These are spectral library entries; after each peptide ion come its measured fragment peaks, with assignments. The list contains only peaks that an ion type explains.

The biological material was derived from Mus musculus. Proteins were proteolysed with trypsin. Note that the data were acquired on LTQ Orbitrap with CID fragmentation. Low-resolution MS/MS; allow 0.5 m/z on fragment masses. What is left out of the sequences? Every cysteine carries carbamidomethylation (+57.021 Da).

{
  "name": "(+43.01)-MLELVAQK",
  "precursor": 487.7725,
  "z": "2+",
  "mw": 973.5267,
  "peaks": [[175.08,185,"b_1"],[275.19,109,"y_2"],[329.10,150,"y_3-NH3"],[346.15,630,"y_3"],[417.10,186,"b_3"],[445.21,720,"y_4"],[478.57,999,"precursor-H2O^2+"],[530.17,531,"b_4"],[558.40,352,"y_5"],[629.26,848,"b_5"],[687.32,227,"y_6"],[700.24,547,"b_6"],[800.36,531,"y_7"],[801.48,98,"y_7 M+1"]]
}
Chance of being right: 0.90

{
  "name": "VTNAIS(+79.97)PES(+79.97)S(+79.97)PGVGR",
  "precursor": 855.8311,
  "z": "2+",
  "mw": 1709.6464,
  "peaks": [[386.13,22,"b_4"],[485.35,64,"y_5"],[499.27,66,"b_5"],[568.31,68,"b_6-H3PO4"],[652.26,19,"y_6"],[721.32,19,"y_7-H3PO4"],[755.78,37,"y_13^2+"],[794.17,23,"b_8-H3PO4"],[797.66,107,"y_14-H2O^2+ or y_14-NH3^2+"],[806.79,999,"precursor-H3PO4^2+"],[947.39,32,"y_9-H3PO4"],[961.25,36,"b_9-H3PO4"],[1045.25,132,"y_9"],[1046.31,31,"y_9 M+1"],[1114.31,44,"y_10-H3PO4"],[1194.25,83,"y_10-H2O"],[1212.27,243,"y_10"],[1213.22,61,"y_10 M+1"],[1381.31,74,"b_13-H3PO4"],[1382.32,16,"b_13-H3PO4 M+1"],[1396.27,35,"y_12"],[1479.34,74,"b_13"]]
}
Chance of being right: 0.99

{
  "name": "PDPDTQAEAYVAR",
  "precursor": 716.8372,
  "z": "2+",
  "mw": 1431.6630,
  "peaks": [[213.12,22,"b_2"],[246.20,22,"y_2"],[345.24,25,"y_3"],[579.38,69,"y_5"],[601.79,200,"y_11-H2O^2+"],[610.95,999,"y_11^2+"],[654.06,31,"b_6"],[668.40,134,"y_12^2+"],[707.79,175,"precursor-H2O^2+"],[779.38,86,"y_7"],[780.48,23,"y_7 M+1"],[1008.45,81,"y_9"],[1009.60,49,"y_9 M+1"],[1187.40,35,"b_11"],[1220.40,214,"y_11"],[1221.52,106,"y_11 M+1"]]
}
Chance of being right: 0.99